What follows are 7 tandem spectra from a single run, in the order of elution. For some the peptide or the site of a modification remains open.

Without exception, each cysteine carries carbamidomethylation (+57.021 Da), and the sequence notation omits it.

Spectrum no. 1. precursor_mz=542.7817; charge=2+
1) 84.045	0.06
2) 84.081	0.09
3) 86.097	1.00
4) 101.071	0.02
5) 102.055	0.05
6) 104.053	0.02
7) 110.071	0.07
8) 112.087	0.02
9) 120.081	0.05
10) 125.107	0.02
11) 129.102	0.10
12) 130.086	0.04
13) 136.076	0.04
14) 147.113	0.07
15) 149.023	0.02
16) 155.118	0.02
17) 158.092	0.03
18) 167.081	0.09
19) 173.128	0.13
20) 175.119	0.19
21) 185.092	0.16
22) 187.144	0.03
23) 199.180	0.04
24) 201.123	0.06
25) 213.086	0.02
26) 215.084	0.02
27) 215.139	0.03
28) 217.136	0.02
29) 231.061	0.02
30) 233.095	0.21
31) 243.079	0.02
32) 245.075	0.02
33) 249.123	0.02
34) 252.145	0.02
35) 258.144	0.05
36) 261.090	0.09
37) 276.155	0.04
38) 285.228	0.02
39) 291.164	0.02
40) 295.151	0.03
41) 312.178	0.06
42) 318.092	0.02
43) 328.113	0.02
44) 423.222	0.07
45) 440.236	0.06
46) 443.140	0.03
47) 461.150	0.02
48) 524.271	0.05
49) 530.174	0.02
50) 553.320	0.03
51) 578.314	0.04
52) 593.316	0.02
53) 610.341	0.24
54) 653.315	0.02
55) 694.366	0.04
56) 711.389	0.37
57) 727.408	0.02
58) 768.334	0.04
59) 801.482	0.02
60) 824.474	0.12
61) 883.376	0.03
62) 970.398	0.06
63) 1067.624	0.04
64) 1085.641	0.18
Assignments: 175.119 (y1+) | 312.178 (y2+) | 440.236 (y3+) | 553.320 (y4+) | 610.341 (y5+) | 711.389 (y6+) | 824.474 (y7+) | 261.090 (b2+) | 158.092 (y1-NH3+) | 295.151 (y2-NH3+) | 593.316 (y5-NH3+) | 694.366 (y6-NH3+) | 243.079 (b2-H2O+) | 102.055 (a1+) | 233.095 (a2+) | 187.144 (internal-LT-CO) | 215.139 (internal-LT) | 84.045 (Imm-E-H2O) | 86.097 (Imm-L/I) | 101.071 (Imm-Q) | 104.053 (Imm-M) | 110.071 (Imm-H) | 112.087 (Imm-R-NH3)
Peptide: EMLTGLQHR
How sure: 99%
Calculated monoisotopic mass: 1083.5495 Da
Residues whose order the peaks leave open: E1-M2
Probably mixed in: LSDDETFEK, 2+, precursor 542.25. Ions: 147.113 (y1+) | 201.123 (b2+) | 276.155 (y2+) | 423.222 (y3+) | 524.271 (y4+) | 653.315 (y5+) | 970.398 (y8+)

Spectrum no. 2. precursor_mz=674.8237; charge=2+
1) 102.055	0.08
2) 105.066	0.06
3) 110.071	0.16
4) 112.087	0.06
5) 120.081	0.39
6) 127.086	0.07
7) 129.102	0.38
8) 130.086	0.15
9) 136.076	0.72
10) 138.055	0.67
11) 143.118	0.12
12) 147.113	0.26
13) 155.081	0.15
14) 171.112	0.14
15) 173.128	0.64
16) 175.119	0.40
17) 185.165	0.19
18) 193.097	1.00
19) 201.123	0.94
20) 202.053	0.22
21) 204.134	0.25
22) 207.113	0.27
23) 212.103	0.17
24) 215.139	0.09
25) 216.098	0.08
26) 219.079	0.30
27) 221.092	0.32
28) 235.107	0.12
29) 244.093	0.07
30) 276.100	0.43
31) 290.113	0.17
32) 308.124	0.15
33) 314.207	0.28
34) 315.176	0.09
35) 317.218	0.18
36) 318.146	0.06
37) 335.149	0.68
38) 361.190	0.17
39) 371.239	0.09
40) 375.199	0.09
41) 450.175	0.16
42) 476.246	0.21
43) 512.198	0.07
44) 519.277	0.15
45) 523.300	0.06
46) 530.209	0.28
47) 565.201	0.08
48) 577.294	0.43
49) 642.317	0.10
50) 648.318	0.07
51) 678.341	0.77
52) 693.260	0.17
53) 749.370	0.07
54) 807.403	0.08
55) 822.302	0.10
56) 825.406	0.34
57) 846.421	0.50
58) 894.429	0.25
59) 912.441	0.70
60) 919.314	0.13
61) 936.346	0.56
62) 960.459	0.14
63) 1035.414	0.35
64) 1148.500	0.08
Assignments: 147.113 (y1+) | 204.134 (y2+) | 317.218 (y3+) | 519.277 (y5+) | 648.318 (y6+) | 749.370 (y7+) | 846.421 (y8+) | 960.459 (y9+) | 219.079 (b2+) | 276.100 (b3+) | 129.102 (y1-H2O+) | 130.086 (y1-NH3+) | 155.081 (b2-CH4SO+) | 212.103 (b3-CH4SO+) | 102.055 (Imm-E)
Peptide: AM[Oxidation]GLNPTESDIGK
How sure: 90%
Calculated monoisotopic mass: 1347.6340 Da
Residues whose order the peaks leave open: A1-M2, S9-D10

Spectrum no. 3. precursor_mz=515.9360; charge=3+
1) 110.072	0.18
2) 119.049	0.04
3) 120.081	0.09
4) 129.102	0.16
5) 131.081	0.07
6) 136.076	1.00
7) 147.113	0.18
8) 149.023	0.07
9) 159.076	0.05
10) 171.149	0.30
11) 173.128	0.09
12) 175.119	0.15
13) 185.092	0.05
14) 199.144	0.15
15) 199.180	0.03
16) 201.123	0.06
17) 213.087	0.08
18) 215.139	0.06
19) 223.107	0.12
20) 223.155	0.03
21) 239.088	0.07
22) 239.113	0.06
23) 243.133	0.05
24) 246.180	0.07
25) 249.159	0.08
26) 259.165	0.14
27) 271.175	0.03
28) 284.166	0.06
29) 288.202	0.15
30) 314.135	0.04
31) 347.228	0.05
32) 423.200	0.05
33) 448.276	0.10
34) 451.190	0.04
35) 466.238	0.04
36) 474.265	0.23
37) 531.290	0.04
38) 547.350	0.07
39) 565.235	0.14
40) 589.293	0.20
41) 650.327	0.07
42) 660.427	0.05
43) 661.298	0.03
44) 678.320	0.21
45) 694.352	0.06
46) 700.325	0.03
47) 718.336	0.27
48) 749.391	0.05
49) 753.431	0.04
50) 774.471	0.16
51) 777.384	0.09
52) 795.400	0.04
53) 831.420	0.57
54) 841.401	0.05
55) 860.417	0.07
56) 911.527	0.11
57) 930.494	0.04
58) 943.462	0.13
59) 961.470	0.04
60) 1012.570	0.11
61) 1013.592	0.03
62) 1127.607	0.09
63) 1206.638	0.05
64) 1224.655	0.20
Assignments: 147.113 (y1+) | 246.180 (y2+) | 347.228 (y3+) | 448.276 (y4+) | 660.427 (y6+) | 774.471 (y7+) | 911.527 (y8+) | 1012.570 (y9+) | 1127.607 (y10+) | 1224.655 (y11+) | 159.076 (b2+) | 129.102 (y1-H2O+) | 1206.638 (y11-H2O+) | 131.081 (a2+) | 314.135 (internal-PDT) | 451.190 (internal-PDTH) | 466.238 (internal-THNI) | 565.235 (internal-PDTHN) | 678.320 (internal-PDTHNI) | 110.072 (Imm-H) | 136.076 (Imm-Y)
Peptide: ASYPDTHNIVTTVK
How sure: 99%
Calculated monoisotopic mass: 1544.7835 Da
Residues whose order the peaks leave open: A1-S2, I9-V10

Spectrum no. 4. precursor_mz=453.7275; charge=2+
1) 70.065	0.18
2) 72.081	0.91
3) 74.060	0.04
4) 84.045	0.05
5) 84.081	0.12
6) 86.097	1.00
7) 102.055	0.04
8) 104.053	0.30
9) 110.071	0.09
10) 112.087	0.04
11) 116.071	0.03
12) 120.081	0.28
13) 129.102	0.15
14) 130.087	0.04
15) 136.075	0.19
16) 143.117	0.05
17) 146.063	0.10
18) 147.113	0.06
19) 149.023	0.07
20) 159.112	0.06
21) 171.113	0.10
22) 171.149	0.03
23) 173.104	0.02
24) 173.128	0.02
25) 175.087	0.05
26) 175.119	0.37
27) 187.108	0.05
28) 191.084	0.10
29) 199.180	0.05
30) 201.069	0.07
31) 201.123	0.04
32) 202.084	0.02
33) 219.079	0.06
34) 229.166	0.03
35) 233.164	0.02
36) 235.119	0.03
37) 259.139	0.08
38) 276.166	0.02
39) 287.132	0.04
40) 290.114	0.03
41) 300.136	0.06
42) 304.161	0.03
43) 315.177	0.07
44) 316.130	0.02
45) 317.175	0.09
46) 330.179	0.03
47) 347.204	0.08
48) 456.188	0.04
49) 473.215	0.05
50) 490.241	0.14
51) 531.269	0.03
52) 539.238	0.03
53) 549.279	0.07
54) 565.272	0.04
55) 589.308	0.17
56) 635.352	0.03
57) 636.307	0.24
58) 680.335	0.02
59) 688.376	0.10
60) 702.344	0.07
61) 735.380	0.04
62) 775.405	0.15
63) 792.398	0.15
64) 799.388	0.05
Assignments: 175.119 (y1+) | 304.161 (y2+) | 490.241 (y3+) | 589.308 (y4+) | 688.376 (y5+) | 775.405 (y6+) | 219.079 (b2+) | 287.132 (y2-NH3+) | 473.215 (y3-NH3+) | 201.069 (b2-H2O+) | 300.136 (b3-H2O+) | 191.084 (a2+) | 72.081 (Imm-V) | 84.045 (Imm-E-H2O) | 102.055 (Imm-E) | 104.053 (Imm-M) | 112.087 (Imm-R-NH3)
Peptide: MSVVWER
How sure: 99%
Calculated monoisotopic mass: 905.4429 Da
Residues whose order the peaks leave open: none

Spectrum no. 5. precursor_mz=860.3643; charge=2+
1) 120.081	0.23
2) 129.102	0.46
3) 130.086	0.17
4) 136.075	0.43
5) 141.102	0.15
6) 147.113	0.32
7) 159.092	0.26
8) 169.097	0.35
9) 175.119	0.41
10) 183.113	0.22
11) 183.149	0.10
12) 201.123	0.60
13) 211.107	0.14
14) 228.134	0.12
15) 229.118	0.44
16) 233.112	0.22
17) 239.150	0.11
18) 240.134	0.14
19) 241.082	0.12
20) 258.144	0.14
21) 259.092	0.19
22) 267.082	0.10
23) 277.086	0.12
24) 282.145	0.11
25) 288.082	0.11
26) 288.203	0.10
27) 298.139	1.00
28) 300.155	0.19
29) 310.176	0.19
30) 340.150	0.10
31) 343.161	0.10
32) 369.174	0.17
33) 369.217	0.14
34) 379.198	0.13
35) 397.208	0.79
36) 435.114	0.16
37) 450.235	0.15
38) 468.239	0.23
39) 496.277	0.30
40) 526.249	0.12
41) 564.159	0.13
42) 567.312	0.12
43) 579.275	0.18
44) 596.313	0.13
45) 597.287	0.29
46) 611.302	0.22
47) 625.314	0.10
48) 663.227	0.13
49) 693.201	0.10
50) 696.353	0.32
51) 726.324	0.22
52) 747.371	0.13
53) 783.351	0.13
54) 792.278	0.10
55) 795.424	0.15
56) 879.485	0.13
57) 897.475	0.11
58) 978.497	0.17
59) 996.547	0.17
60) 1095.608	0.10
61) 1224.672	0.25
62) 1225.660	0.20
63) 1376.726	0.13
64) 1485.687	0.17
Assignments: 233.112 (y2+) | 229.118 (b2+) | 300.155 (b3+) | 397.208 (b4+) | 468.239 (b5+) | 597.287 (b6+) | 696.353 (b7+) | 795.424 (b8+) | 792.278 (y7-H2O+) | 211.107 (b2-H2O+) | 282.145 (b3-H2O+) | 379.198 (b4-H2O+) | 450.235 (b5-H2O+) | 579.275 (b6-H2O+) | 201.123 (a2+) | 240.134 (internal-APA) | 288.082 (internal-DDG) | 298.139 (internal-PAE) | 369.174 (internal-APAE) | 435.114 (internal-DDGM[Oxidation]) | 496.277 (internal-PAEVV) | 611.302 (internal-PAEVVD)
Peptide: EVAPAEVVDDGM[Oxidation]EEVD
How sure: 99%
Calculated monoisotopic mass: 1718.7193 Da
Residues whose order the peaks leave open: E1-V2, D9-E14, V15-D16

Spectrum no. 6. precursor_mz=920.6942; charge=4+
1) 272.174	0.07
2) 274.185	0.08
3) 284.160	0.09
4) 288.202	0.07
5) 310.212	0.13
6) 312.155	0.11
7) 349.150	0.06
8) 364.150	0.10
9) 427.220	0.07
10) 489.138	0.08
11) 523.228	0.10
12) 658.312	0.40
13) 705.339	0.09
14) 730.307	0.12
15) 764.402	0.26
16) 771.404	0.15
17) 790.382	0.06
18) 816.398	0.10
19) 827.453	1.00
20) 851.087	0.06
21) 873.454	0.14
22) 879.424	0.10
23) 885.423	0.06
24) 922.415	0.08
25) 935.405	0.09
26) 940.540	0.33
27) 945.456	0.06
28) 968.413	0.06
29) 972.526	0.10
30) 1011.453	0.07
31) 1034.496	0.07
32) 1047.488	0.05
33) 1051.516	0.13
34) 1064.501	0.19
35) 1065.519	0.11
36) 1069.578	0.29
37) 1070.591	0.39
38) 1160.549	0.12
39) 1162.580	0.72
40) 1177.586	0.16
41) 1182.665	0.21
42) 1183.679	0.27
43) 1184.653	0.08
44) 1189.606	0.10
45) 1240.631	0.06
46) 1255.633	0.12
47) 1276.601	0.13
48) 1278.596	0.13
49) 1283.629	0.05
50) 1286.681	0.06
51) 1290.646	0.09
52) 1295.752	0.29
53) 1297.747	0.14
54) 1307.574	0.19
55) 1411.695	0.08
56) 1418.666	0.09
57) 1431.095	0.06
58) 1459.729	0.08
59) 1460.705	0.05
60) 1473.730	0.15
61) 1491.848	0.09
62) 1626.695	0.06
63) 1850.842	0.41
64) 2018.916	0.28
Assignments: 945.456 (y8+) | 1276.601 (y11+) | 1850.842 (y16+) | 2018.916 (y18+) | 1047.488 (y28+++) | 427.220 (b4+)
Peptide: LPSEILLAVCDSYSLPAPQYGETTESKPNPSCR
How sure: 60%
Lower-ranked matches: another sequence or form (prob. 40%)
Probably mixed in: FNSPVLLEIPHFASLR, 2+, precursor 920.51. Ions: 288.202 (y2+) | 349.150 (b3+) | 827.453 (y7+) | 940.540 (y8+) | 1069.578 (y9+) | 1182.665 (y10+) | 1295.752 (y11+)

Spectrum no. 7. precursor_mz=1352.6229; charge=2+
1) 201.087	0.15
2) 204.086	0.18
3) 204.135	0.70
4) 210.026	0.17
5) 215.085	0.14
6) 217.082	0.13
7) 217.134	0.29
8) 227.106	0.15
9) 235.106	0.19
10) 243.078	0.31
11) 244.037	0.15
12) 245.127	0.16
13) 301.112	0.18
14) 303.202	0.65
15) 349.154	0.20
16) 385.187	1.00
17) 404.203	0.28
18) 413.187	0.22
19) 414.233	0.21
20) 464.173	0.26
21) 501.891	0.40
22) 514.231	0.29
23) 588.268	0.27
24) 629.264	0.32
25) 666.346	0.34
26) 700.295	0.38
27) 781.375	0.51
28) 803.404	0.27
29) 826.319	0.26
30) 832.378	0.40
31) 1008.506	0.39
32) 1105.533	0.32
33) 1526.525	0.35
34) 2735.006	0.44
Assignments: 204.135 (y2+) | 303.202 (y3+) | 666.346 (y6+) | 781.375 (y7+) | 1008.506 (y9+) | 414.233 (y4-H2O+) | 243.078 (b2-H2O+) | 413.187 (b4-H2O+) | 514.231 (b5-H2O+) | 629.264 (b6-H2O+) | 700.295 (b7-H2O+) | 217.082 (internal-TD) | 217.134 (internal-PF-CO) | 245.127 (internal-PF)
Peptide: EMGITDAPFTGSLNDFLNDAYEVGK
How sure: 60%
Lower-ranked matches: another sequence or form (prob. 40%)

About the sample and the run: The biological material was derived from Schistosoma mansoni. Protein cleavage by trypsin.